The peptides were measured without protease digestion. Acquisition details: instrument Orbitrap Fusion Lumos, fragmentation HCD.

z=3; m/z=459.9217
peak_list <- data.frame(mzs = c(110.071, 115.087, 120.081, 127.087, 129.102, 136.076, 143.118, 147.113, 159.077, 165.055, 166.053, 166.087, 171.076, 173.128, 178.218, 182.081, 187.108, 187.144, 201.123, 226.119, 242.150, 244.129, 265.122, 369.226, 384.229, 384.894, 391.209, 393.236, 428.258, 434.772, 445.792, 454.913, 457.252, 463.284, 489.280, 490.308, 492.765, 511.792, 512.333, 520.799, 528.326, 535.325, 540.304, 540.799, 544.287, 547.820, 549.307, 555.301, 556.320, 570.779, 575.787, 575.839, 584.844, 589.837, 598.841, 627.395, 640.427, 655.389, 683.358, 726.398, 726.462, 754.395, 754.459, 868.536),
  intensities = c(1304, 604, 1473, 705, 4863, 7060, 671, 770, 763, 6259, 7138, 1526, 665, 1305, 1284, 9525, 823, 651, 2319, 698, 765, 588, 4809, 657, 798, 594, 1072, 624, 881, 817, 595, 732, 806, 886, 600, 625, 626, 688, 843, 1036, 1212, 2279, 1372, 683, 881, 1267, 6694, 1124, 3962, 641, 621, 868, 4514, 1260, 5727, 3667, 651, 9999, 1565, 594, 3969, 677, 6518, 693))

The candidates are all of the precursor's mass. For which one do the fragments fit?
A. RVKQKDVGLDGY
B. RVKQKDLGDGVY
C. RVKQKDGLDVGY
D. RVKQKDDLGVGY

B (RVKQKDLGDGVY). b and y ions that find a matching peak: 4 for A, 9 for B, 6 for C and 5 for D.

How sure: 99%
Fragment annotation:
| m/z | ion |
|---|---|
| 120.081 | b2-NH3^2 |
| 136.076 | immonium Y |
| 182.081 | y1 |
| 369.226 | b6-H2O^2 |
| 434.772 | b7^2 |
| 463.284 | b8^2 |
| 511.792 | b9-H2O^2 |
| 512.333 | b4 |
| 520.799 | b9^2 |
| 540.304 | b10-H2O^2 |
| 540.799 | b10-NH3^2 |
| 549.307 | b10^2 |
| 589.837 | b11-H2O^2 |
| 598.841 | b11^2 |
| 640.427 | b5 |
| 868.536 | b7 |